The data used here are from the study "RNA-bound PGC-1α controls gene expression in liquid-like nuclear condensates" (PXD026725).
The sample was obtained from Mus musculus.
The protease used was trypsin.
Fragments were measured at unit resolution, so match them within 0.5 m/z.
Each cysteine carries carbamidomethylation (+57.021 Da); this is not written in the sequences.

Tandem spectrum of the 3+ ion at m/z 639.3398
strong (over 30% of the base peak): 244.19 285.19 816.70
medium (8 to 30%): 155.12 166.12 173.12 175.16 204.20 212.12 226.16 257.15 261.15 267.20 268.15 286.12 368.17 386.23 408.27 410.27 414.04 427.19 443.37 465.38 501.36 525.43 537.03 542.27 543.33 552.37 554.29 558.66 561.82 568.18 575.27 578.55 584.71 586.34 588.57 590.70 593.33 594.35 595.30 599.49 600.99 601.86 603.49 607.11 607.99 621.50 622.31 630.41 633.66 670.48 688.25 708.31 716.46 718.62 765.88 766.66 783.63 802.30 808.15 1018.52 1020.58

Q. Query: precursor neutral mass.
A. 1914.998 Da, i.e. (m/z − 1.00728) × 3.

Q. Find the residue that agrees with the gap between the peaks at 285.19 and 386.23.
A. The separation is 101.04, consistent with threonine (T) at residue mass 101.05.

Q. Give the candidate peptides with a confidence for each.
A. FHTVSGSKCEIKVAQPK
Est. probability: 99%
Competing matches: nothing close

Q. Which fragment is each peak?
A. 244.19 y2, 443.37 y4, 542.27 y5, 670.48 y6, 783.63 y7, 537.03 y9^2, 600.99 y10^2, 765.88 y14^2, 816.70 y15^2, 285.19 b2, 386.23 b3, 226.16 y2-H2O, 267.20 b2-H2O, 368.17 b3-H2O, 554.29 b5-H2O, 257.15 a2, 716.46 b7 or y13^2, 633.66 precursor-H2O^3

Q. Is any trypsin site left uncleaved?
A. Missed sites: 2, after K8 and K12.